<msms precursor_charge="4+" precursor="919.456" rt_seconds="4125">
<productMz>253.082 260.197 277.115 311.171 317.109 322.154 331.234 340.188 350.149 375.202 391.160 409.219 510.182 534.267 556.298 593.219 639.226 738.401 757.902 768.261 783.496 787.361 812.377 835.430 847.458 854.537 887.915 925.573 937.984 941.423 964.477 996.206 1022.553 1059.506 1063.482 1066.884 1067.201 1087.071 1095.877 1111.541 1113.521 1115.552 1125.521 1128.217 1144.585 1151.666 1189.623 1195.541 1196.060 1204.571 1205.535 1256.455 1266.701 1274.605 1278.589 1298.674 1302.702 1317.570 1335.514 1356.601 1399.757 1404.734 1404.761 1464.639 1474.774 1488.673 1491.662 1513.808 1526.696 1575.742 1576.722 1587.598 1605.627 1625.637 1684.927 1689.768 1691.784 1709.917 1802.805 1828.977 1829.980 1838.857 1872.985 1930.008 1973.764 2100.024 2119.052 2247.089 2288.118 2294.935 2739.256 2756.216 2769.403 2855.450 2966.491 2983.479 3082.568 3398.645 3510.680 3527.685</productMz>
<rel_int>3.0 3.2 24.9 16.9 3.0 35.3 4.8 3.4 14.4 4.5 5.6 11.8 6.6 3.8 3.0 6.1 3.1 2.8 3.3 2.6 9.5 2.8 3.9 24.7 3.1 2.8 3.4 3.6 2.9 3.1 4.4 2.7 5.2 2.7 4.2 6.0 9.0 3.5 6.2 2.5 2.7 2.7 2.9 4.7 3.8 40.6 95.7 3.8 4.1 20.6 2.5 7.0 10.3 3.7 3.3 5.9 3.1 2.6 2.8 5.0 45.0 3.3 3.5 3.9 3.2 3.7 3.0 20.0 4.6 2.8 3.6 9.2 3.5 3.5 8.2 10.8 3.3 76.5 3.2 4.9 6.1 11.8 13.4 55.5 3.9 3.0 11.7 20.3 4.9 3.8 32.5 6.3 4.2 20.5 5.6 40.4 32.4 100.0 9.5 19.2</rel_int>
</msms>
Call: FENSDVQSRPEVDELGYPVNPLPKEPITDFSR
Reliability: high, 99%
Chemical formula: C163H248N42O55
Intensity explained: 58%
Backbone bonds with an ion: 17 of 31
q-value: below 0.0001
Protein: PRO22 (pro22, A0A8S8ZZ05)
Position in protein: 856-887
Taxon: Sordaria macrospora
Precursor neutral mass: 3673.795 Da
Fragment matches: 277.12 [b(2)+], 311.17 [internal-PVN], 317.11 [internal-NSD], 340.19 [internal-EPI], 391.16 [b(3)+], 409.22 [y(3)+], 593.22 [b(5)+], 835.43 [y(7)+], 964.48 [y(8)+], 1063.48 [b(9)+], 1189.62 [y(10)+], 1302.70 [y(11)+], 1399.76 [y(12)+], 1513.81 [y(13)+], 1709.92 [y(15)+], 1802.81 [b(16)+], 1872.99 [y(16)+], 1930.01 [y(17)+], 2855.45 [y(25)+], 2966.49 [y(26)-NH3+], 2983.48 [y(26)+], 3082.57 [y(27)+], 3398.65 [y(30)+], 3510.68 [y(31)-NH3+], 3527.69 [y(31)+]

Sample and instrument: The material is from Sordaria macrospora. Conditions of this sample: strain: R19027 (wild type); genotype: wild type; genome: PRJNA391581; material: mycelium; time: 7 days; medium: BMM liquid medium; method: trypsin digestion, pH 8. Cleavage enzyme: trypsin.